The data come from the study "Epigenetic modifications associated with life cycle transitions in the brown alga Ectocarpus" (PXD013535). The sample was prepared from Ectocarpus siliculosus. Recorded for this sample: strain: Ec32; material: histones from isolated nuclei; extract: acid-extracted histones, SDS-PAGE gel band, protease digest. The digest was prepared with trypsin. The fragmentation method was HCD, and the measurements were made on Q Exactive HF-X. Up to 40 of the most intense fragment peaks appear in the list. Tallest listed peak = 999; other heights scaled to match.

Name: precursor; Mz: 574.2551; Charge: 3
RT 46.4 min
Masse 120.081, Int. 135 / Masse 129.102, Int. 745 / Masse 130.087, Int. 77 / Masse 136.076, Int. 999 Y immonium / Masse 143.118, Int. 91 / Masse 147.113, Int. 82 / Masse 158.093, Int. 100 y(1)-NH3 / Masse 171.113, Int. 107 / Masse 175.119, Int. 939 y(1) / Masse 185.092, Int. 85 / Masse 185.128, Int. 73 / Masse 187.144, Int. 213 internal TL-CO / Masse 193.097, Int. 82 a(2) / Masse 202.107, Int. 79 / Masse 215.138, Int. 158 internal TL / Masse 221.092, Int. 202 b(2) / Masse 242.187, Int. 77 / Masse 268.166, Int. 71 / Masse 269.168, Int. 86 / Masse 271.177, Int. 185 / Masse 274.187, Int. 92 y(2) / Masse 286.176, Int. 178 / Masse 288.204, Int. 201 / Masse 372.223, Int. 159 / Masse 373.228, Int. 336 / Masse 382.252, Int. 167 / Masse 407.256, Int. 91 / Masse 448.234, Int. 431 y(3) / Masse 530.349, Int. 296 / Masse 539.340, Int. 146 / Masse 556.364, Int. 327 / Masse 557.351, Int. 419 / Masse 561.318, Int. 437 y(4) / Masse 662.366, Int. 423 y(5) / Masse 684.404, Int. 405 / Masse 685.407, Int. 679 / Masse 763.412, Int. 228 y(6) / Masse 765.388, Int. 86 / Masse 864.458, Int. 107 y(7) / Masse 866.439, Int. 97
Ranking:
* YGDDM(ox)TGTTTTLC(pam)VR 0.90
Modified residues: oxidation on M5 and propionamide on C13; Elemental formula: C69H113N19O28S2; Calculated monoisotopic mass: 1719.7444 Da; Error: -0.5 ppm; Bond coverage: 8 of 14; From protein: ferredoxin--NADP(+) reductase (Esi_0112_0005, D8LCX8); Residues: 168-182; Taxon: Ectocarpus siliculosus; Order not fixed by the main ion series: Y1-G2, D3-T8